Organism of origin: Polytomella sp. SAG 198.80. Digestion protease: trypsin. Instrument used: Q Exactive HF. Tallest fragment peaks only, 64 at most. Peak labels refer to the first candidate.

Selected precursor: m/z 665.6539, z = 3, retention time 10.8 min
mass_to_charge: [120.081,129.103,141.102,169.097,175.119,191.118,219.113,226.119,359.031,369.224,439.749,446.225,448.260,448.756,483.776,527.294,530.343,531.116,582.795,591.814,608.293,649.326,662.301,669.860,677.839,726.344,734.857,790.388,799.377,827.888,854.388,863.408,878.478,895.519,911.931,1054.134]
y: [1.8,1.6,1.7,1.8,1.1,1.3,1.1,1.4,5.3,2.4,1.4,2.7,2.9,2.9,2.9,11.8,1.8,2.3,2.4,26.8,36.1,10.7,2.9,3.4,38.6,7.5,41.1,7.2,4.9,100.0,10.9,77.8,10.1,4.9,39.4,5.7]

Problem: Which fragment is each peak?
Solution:
175.119 → y1 +R
369.224 → y3 +PP
895.519 → y8
448.260 → y8 2+
483.776 → y9 2+ +A
527.294 → y10 2+ +S
591.814 → y11 2+ +E
649.326 → y12 2+ +D
677.839 → y13 2+ +G
734.857 → y14 2+ +N
799.377 → y15 2+ +E
827.888 → y16 2+ +G
863.408 → y17 2+ +A
911.931 → y18 2+ +P
608.293 → y18 3+
878.478 → y8-NH3
439.749 → y8-NH3 2+
726.344 → y14-NH3 2+
141.102 → internal PA-CO
169.097 → internal PA
226.119 → internal PAG

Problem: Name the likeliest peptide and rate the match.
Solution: ATPAGENGDESAPTTARPPR (high, 99%)